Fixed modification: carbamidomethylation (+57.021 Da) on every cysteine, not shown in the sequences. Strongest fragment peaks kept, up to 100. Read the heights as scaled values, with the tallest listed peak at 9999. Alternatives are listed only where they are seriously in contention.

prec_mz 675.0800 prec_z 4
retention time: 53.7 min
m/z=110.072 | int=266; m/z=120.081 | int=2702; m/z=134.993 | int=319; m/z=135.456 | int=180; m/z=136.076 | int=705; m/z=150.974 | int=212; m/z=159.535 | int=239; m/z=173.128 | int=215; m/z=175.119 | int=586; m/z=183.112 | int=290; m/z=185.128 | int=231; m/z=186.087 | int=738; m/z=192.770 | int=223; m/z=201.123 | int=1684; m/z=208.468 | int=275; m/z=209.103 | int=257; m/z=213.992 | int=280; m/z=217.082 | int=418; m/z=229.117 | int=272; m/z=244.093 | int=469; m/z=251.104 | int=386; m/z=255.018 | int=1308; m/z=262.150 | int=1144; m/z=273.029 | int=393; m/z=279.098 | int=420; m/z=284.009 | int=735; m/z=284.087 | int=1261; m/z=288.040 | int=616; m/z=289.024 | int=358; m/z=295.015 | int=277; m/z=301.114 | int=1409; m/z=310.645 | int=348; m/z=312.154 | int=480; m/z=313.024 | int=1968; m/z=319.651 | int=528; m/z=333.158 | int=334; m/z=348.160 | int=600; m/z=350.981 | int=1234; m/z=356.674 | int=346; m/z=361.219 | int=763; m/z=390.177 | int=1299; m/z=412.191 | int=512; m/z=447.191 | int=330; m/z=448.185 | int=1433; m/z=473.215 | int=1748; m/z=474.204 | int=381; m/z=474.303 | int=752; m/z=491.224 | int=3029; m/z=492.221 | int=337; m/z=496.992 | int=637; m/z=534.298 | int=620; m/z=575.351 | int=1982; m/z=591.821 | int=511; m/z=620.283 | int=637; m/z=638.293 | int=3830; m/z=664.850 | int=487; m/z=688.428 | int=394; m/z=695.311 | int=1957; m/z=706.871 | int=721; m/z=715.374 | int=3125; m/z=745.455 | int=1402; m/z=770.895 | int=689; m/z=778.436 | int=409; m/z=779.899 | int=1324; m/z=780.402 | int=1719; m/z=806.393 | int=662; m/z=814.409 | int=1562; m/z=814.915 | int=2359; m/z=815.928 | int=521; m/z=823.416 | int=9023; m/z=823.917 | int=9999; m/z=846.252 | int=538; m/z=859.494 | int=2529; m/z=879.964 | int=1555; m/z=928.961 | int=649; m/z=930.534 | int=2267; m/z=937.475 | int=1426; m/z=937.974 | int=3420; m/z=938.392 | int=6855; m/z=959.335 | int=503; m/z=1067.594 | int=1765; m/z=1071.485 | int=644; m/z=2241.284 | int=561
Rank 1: [Acetyl]-GAGYTFGQDISETFNHANGLTLVSR (0.99)
Elemental formula: C118H177N33O40; Mass error: +2.9 ppm; Intensity explained: 59%; Stretches of unproven order: G1-Q8, F14-N15
Ion assignments: 175.119: y1; 262.150: y2; 361.219: y3; 474.303: y4; 575.351: y5; 688.428: y6; 745.455: y7; 859.494: y8; 930.534: y9; 1067.594: y10; 534.298: y10(2+); 664.850: y12(2+); 715.374: y13(2+); 779.899: y14(2+); 823.416: y15(2+); 879.964: y16(2+); 937.475: y17(2+); 706.871: y13-NH3(2+); 770.895: y14-H2O(2+); 814.409: y15-H2O(2+); 814.915: y15-NH3(2+); 928.961: y17-NH3(2+); 474.204: b5-H2O; 173.128: internal IS-CO; 183.112: internal IS-H2O; 186.087: internal GQ; 201.123: internal IS; 209.103: internal HA; 217.082: internal SE; 229.117: internal DI; 244.093: internal QD; 301.114: internal GQD; 448.185: internal FGQD; 110.072: immonium H; 120.081: immonium F; 136.076: immonium Y; 780.402: y14(2+) 13C; 823.917: y15(2+) 13C

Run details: The sample under study is from Homo sapiens. Protease used: trypsin. Spectra were acquired by HCD fragmentation.